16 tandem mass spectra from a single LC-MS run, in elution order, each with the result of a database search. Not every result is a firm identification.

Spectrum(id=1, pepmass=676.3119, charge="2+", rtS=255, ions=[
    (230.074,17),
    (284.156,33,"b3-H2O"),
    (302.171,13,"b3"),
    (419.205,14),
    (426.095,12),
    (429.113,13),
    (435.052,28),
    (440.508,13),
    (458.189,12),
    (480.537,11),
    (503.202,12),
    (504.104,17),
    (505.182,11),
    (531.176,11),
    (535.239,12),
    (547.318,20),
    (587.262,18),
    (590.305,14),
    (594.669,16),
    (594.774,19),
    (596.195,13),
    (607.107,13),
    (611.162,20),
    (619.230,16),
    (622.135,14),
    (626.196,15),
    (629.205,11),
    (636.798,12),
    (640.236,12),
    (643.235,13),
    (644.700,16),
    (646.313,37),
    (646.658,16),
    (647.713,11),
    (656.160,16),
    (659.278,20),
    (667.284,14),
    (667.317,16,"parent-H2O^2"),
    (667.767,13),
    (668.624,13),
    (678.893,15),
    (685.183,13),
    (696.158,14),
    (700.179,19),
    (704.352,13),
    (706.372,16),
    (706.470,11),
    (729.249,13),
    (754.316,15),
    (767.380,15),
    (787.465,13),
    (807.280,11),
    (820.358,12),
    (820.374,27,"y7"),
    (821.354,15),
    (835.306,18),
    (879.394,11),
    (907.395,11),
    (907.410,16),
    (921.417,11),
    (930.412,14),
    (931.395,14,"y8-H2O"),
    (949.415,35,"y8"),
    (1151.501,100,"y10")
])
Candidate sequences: {"TVTTEDDSGQK[+43.0058]K": "30%", "TVTTEDDSGQKK[+43.0058]": "5%"}
Positional isomers that this scan does not fully resolve.

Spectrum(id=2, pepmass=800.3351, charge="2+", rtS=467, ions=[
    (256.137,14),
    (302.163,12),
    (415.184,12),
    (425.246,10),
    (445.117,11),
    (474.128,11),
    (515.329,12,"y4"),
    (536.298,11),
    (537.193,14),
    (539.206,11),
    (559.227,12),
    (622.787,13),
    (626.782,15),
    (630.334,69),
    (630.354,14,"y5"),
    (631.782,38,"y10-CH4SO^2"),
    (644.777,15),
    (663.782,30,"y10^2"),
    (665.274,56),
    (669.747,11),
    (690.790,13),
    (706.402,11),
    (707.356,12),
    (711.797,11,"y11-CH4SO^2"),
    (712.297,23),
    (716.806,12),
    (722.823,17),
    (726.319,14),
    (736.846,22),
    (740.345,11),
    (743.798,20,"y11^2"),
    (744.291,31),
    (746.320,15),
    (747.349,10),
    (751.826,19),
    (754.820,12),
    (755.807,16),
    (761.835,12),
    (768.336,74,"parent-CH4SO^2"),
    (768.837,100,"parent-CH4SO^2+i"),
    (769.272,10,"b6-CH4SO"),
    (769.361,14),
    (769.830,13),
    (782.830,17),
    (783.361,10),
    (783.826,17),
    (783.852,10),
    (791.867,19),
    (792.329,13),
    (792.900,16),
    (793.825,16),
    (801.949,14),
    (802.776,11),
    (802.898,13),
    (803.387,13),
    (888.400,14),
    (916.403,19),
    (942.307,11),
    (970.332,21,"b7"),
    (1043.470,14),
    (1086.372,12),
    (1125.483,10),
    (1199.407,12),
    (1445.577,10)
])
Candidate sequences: {"LC[+57.0215]HM[+15.9949]DC[+57.0215]HDLLNR": "55%"}

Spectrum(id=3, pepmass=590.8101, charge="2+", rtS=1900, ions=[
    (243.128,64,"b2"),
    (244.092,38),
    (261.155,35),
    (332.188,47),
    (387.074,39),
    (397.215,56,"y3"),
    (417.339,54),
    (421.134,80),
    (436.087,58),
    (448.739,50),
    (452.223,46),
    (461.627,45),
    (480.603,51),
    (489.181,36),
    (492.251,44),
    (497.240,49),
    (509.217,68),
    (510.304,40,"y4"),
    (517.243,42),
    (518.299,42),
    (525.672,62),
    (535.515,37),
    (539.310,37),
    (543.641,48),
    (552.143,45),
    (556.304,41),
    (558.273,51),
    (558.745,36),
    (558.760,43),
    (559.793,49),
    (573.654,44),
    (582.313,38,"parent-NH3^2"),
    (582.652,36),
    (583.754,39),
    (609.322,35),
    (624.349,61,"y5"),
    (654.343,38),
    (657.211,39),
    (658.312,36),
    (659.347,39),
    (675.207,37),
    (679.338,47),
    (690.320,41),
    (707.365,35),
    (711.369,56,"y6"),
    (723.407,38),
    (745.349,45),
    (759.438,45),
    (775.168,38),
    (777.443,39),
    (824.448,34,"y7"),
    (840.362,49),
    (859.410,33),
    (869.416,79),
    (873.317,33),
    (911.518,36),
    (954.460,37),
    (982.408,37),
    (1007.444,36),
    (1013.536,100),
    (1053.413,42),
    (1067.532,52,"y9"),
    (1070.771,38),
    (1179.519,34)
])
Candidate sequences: {"IENLSNLHQL": "75%", "IENISNLHQL": "15%"}
The sequence fits with Ile and with Leu.

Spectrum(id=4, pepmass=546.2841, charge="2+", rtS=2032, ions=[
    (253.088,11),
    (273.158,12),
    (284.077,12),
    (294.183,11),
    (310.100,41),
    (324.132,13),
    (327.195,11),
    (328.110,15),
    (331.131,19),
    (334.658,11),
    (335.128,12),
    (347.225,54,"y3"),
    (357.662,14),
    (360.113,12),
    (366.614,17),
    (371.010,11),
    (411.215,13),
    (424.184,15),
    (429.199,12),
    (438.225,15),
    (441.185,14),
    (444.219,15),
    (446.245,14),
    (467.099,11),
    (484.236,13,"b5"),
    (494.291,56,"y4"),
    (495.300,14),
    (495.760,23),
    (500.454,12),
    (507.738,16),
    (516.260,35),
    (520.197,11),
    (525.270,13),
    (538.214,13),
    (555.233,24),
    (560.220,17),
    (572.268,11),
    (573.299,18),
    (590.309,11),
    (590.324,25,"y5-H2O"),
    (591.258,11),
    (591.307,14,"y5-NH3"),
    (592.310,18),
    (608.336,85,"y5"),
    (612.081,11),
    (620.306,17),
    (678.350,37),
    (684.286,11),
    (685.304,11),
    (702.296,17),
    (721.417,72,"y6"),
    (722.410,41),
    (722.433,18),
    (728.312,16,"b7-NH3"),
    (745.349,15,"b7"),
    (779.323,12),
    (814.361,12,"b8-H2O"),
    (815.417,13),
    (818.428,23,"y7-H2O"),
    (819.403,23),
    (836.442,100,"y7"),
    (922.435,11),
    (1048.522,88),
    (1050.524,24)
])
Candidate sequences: {"AT[-18.0106]TDLNFSLK": "40%", "ATT[-18.0106]DLNFSLK": "40%"}
Positional isomers that this scan does not fully resolve.

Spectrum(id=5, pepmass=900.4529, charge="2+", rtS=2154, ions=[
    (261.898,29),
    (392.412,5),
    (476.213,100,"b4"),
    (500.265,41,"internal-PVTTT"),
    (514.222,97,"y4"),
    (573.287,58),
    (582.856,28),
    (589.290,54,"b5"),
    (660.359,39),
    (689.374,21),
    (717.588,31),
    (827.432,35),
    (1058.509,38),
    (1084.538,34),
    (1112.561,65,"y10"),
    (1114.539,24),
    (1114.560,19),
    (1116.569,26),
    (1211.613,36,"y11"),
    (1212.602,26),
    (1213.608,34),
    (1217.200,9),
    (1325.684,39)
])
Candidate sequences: {"FQAEIVPVTTTVHDDK": "90%"}
Calculated mass: 1798.9101 Da
Precursor error: -10.5 ppm
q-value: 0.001

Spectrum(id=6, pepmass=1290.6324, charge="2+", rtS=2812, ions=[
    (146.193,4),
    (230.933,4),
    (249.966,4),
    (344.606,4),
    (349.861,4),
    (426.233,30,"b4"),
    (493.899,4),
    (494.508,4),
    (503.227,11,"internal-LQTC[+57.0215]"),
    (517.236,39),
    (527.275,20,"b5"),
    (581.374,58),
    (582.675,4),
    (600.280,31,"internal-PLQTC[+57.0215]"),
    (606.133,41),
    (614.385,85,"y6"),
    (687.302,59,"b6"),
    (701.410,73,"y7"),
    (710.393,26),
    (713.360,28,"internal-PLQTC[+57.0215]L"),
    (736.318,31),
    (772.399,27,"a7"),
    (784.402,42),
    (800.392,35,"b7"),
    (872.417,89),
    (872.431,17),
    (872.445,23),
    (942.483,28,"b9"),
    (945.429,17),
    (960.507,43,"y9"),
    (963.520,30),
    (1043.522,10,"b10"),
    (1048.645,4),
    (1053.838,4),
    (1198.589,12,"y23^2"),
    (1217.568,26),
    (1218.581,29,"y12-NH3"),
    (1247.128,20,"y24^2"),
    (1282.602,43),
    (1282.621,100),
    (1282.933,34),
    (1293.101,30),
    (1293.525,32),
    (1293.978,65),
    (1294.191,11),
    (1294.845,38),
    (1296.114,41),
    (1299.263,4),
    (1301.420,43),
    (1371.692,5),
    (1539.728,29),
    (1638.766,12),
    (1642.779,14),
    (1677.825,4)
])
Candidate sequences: {"SPLQTC[+57.0215]LAATTSNTSSQMSPVGLTK": "90%"}
Calculated mass: 2579.2571 Da
Precursor error: -2.7 ppm
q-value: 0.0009

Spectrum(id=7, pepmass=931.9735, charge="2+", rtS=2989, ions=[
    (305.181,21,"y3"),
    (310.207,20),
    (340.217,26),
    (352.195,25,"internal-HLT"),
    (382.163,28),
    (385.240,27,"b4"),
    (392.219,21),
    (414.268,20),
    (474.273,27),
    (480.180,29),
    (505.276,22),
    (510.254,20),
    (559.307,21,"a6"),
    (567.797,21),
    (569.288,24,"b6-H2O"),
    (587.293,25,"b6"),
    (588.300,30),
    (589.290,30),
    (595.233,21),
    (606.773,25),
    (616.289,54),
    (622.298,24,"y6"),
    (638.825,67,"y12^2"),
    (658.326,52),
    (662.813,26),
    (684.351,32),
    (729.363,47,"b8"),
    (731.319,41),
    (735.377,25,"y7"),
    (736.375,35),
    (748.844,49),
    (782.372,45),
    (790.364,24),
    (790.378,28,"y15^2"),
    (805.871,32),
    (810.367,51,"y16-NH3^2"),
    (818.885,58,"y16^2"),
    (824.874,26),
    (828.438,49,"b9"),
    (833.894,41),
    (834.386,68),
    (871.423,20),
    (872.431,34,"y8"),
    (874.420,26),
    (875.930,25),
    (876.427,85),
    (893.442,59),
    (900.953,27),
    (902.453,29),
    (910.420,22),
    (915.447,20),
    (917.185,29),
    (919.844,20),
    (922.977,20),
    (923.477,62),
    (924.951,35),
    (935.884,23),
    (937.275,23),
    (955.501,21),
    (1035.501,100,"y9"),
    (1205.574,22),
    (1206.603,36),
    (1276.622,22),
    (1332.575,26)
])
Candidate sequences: {"IIGTSDAAVYHLTTDGTK": "99%"}
Calculated mass: 1861.9422 Da
Precursor error: -5.2 ppm
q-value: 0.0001

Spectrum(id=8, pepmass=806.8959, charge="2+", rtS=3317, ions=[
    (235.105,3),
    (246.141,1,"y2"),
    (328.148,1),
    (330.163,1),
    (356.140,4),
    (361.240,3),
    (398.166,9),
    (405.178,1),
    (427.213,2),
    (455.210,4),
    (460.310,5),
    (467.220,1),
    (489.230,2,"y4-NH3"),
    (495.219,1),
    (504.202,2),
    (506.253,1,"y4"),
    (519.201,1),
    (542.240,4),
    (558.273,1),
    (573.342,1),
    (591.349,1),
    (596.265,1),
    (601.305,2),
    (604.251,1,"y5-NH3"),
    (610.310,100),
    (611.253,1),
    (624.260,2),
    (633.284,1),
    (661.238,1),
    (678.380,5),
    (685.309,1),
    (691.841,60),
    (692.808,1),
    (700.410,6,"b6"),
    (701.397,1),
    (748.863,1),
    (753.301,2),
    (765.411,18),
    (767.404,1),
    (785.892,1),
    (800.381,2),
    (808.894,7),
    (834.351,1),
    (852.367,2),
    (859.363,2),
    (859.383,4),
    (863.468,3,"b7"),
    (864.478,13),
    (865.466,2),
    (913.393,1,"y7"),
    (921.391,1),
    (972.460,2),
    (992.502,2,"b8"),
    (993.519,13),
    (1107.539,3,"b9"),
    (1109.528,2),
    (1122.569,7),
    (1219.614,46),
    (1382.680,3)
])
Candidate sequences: {"RFPSIVYEDPYQV": "70%"}

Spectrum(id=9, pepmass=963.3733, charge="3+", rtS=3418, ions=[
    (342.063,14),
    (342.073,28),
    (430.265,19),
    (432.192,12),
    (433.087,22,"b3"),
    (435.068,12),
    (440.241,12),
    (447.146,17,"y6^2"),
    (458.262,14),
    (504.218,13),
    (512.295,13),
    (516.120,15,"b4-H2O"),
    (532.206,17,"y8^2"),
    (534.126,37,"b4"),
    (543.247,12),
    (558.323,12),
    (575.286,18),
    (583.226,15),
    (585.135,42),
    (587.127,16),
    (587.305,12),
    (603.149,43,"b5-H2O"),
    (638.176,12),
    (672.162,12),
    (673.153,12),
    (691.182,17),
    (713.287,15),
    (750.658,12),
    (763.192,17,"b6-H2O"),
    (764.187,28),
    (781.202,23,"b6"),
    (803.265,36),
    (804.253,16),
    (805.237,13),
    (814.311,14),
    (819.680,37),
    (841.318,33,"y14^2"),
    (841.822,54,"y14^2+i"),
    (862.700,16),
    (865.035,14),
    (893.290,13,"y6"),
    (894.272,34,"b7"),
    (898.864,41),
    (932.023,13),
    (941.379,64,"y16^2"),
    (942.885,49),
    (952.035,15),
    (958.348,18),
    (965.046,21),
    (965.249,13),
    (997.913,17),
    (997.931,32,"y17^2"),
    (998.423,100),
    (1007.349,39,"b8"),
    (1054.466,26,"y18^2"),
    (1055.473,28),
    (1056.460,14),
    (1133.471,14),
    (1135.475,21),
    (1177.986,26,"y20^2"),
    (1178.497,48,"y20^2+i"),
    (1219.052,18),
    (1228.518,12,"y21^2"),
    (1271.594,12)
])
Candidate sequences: {"C[+39.9949]C[+57.0215]ETSC[+57.0215]ILSLGSVC[+57.0215]NTGLC[+57.0215]C[+57.0215]HEC[+57.0215]K": "40%"}

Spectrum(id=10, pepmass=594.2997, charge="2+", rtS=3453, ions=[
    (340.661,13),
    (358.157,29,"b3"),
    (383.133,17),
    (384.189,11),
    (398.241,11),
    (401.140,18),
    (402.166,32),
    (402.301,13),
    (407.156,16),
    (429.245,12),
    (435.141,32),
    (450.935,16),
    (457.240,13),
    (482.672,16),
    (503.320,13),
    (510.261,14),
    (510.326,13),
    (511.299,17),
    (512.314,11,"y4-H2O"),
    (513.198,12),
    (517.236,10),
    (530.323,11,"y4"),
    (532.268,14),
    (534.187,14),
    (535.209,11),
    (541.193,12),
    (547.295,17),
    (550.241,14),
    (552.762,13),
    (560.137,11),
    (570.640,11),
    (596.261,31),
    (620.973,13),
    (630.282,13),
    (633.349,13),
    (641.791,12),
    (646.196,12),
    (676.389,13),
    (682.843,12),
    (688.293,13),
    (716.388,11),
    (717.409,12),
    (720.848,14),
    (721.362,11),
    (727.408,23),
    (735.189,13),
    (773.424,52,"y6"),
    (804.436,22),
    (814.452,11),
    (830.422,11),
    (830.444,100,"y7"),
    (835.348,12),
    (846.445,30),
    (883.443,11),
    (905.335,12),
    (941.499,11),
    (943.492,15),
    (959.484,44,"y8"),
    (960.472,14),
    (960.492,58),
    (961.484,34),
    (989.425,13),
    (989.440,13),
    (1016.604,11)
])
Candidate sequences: {"DLEGGWELLR": "85%"}
Calculated mass: 1186.5982 Da
Precursor error: -11.3 ppm
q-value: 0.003

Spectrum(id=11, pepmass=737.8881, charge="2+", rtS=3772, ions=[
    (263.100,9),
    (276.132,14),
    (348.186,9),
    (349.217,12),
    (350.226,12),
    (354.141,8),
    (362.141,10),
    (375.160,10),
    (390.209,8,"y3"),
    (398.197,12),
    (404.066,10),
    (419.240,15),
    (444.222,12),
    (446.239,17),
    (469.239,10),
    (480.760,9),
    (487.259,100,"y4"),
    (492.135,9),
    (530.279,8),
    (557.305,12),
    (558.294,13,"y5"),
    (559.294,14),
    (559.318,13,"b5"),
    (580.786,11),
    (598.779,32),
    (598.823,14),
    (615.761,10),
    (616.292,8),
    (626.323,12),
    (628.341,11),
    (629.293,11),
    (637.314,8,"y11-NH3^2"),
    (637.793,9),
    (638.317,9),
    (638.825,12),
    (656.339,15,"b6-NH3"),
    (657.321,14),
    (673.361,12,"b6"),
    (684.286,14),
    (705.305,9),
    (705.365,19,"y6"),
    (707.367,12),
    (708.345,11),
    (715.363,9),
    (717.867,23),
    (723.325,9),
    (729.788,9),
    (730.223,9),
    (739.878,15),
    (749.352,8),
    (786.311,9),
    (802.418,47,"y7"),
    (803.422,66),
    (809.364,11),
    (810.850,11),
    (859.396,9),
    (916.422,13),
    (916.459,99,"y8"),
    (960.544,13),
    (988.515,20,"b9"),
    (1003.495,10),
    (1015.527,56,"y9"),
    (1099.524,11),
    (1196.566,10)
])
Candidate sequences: {"IAFQVNPFAPGWK": "99%"}
Calculated mass: 1473.7769 Da
Precursor error: -10.3 ppm
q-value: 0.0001

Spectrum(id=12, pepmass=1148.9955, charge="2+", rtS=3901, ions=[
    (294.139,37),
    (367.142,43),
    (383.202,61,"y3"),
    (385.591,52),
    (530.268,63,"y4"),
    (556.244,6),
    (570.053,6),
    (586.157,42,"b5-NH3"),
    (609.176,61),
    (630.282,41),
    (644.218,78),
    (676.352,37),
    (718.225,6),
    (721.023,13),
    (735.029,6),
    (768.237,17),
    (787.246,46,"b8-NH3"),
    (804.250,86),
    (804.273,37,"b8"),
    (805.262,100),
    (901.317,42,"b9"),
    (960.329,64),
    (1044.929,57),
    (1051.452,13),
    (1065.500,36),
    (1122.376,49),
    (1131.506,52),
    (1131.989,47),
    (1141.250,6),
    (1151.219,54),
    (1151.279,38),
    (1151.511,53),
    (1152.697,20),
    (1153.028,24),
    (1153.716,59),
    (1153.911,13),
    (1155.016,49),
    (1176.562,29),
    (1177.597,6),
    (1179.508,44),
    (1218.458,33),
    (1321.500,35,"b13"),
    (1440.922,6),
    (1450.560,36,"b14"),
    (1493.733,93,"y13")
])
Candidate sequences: {"NEDEDGGSPGYISEGFLFVQH": "55%"}

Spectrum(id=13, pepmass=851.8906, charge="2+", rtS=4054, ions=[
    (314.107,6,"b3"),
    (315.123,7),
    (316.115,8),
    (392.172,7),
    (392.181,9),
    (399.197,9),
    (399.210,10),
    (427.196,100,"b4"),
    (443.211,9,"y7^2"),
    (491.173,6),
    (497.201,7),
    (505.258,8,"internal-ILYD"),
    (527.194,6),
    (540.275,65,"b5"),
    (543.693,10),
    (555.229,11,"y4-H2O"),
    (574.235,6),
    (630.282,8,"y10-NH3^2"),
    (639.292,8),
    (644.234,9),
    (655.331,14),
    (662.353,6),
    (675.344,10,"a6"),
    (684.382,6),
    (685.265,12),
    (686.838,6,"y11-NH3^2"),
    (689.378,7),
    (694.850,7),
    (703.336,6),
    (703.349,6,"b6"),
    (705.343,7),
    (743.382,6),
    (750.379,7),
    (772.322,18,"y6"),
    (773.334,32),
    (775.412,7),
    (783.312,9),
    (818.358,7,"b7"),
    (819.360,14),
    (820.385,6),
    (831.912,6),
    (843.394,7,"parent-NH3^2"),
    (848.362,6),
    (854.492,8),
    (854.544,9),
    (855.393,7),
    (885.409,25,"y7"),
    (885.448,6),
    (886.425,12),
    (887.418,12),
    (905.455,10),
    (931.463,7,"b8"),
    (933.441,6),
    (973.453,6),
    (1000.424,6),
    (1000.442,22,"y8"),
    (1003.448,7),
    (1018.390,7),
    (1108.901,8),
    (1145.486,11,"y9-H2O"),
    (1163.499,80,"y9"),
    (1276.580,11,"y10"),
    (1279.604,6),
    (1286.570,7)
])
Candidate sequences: {"C[+39.9949]AVILYDIAQC[+57.0215]EHK": "40%"}

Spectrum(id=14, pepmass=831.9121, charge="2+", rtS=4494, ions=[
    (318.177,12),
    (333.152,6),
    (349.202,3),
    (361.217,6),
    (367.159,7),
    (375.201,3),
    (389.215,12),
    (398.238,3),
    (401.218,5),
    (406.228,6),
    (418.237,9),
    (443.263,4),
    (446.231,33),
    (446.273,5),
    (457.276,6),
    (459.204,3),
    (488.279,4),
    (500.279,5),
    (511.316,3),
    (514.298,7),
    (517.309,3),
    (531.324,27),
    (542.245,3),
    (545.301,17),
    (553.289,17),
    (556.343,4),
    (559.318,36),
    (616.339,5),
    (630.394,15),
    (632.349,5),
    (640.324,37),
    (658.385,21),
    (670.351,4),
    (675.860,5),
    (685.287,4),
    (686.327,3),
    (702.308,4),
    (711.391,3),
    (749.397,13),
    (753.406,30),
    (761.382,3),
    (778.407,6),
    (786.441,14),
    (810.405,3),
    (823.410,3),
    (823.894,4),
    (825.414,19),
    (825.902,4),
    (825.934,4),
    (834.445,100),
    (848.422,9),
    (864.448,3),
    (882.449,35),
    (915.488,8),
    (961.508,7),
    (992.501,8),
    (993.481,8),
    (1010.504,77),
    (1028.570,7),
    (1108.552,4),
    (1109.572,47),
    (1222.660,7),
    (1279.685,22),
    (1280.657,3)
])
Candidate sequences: unidentified

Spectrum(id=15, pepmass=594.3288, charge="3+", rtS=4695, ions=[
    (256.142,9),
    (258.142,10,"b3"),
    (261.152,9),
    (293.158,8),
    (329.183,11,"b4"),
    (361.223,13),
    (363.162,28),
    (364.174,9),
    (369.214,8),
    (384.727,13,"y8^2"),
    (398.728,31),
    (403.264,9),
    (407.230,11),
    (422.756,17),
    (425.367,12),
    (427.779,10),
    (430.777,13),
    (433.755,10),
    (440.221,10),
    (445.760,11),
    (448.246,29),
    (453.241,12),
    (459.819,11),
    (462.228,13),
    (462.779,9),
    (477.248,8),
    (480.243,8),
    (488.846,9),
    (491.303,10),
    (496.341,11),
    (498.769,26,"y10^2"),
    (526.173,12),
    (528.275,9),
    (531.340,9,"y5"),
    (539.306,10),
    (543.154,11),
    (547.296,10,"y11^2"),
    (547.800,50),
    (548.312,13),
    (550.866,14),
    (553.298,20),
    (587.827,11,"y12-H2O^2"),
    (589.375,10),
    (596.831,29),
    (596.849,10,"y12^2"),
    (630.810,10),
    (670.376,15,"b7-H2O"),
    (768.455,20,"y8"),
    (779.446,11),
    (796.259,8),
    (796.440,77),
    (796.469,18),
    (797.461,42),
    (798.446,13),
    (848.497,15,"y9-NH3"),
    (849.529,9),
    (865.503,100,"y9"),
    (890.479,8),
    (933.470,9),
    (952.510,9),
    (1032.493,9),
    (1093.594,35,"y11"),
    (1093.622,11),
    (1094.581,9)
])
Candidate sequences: {"GISAFLVPMPT[-18.0106]PGLTLGK": "30%", "GISAFLVPMPTPGLT[-18.0106]LGK": "5%"}
Positional isomers that this scan does not fully resolve.

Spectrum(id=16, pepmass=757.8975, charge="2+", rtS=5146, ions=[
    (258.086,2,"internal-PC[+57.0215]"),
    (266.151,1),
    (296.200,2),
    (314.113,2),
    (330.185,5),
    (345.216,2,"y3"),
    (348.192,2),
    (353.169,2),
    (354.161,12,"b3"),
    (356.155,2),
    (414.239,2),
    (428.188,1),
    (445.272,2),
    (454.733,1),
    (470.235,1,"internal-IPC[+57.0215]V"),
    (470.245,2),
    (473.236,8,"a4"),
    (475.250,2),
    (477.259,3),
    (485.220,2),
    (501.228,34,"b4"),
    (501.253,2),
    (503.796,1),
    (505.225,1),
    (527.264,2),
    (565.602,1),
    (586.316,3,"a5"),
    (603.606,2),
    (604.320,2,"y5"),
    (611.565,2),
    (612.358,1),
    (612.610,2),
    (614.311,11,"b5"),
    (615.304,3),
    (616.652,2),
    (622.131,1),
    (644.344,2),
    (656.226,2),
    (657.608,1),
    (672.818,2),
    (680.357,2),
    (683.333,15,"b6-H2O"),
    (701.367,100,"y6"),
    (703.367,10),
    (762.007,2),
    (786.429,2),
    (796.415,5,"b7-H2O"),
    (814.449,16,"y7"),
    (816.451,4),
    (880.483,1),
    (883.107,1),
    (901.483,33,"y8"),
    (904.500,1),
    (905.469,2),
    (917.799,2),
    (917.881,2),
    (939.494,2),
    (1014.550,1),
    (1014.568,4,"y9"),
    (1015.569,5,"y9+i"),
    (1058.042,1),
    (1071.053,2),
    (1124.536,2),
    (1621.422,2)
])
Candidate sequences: {"[-18.0106]-EELFLSIPC[+57.0215]VLGR": "20%", "[-18.0106]-EEIFLSIPC[+57.0215]VLGR": "20%"}
The sequence fits with Ile and with Leu.

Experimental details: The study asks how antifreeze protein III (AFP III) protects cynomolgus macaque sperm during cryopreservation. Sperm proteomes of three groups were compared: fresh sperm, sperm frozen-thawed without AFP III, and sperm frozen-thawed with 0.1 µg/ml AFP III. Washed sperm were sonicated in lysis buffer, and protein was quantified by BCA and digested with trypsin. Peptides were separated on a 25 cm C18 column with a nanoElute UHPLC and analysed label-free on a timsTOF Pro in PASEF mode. Recorded for this sample: organism: Macaca fascicularis; material: sperm. The proteins had been digested by trypsin. Acquisition was done on timsTOF Pro.